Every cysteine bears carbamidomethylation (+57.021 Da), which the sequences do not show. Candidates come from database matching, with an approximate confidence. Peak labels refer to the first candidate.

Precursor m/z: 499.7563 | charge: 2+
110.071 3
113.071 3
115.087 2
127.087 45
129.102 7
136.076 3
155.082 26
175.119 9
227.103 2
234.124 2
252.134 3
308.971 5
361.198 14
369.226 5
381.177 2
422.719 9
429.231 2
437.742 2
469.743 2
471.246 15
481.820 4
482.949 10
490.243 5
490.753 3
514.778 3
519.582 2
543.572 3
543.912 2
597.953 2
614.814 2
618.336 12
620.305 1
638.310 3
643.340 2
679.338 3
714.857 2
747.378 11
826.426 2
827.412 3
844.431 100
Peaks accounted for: 175.12 = y1, 361.20 = y2, 490.24 = y3, 618.34 = y4, 747.38 = y5, 844.43 = y6, 422.72 = y6²⁺, 471.25 = y7²⁺, 155.08 = b2, 252.13 = b3, 381.18 = b4, 638.31 = b6, 826.43 = y6-H2O, 827.41 = y6-NH3, 234.12 = b3-H2O, 620.31 = b6-H2O, 127.09 = a2, 490.75 = precursor-H2O²⁺, 227.10 = int PE
Candidate: GPPEKEWR
Certainty: 99%
Formula: C45H67N13O13 | Theoretical neutral mass: 997.4981 Da | Backbone bonds with an ion: 7 of 7 | Source protein: Eukaryotic translation initiation factor 3 subunit A (EIF3A, Q14152) | Residues: 912-919 | Protein's organism: Homo sapiens | Order not fixed by the main ion series: none

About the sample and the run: Source organism: Homo sapiens. For digestion, trypsin was used. Fragmentation type: HCD.